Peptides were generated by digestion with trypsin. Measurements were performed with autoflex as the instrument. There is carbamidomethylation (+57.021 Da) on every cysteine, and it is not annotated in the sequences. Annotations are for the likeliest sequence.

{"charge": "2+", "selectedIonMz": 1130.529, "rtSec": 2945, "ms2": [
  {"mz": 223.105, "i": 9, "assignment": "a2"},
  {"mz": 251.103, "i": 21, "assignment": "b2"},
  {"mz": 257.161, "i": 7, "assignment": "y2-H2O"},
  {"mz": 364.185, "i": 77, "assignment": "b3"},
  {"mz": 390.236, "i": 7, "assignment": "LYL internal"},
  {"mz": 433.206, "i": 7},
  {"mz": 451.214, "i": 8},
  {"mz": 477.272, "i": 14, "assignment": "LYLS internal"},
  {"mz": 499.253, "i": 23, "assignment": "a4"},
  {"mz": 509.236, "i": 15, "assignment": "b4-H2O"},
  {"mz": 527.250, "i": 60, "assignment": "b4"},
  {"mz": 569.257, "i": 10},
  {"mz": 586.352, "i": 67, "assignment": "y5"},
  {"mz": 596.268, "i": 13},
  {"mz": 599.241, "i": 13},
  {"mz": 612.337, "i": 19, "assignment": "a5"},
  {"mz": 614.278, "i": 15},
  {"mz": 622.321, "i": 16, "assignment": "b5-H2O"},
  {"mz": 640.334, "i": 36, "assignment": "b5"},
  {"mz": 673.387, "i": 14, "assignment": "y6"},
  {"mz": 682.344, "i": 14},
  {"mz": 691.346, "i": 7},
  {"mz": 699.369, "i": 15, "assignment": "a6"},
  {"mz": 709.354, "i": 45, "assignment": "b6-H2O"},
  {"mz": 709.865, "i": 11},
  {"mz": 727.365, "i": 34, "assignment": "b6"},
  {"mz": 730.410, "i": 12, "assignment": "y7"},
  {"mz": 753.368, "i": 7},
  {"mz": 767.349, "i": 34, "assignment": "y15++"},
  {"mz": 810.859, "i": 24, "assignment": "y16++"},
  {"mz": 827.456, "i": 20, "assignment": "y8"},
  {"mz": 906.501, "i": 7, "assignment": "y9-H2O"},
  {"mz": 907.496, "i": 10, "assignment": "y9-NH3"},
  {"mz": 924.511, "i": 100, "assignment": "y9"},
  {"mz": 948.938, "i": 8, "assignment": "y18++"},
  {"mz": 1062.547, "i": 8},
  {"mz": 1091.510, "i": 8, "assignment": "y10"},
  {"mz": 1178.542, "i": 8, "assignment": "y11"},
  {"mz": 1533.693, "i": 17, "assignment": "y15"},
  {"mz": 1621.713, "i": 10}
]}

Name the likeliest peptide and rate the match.
SYLYLSPSGNSS(ph)PPGSPTLQK [98%]

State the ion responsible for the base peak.
For m/z 924.511, the assignment is y9: the last 9 residues (PPGSPTLQK), charge 1+.

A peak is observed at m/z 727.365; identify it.
m/z 727.365 is b6: the first 6 residues (SYLYLS), charge 1+.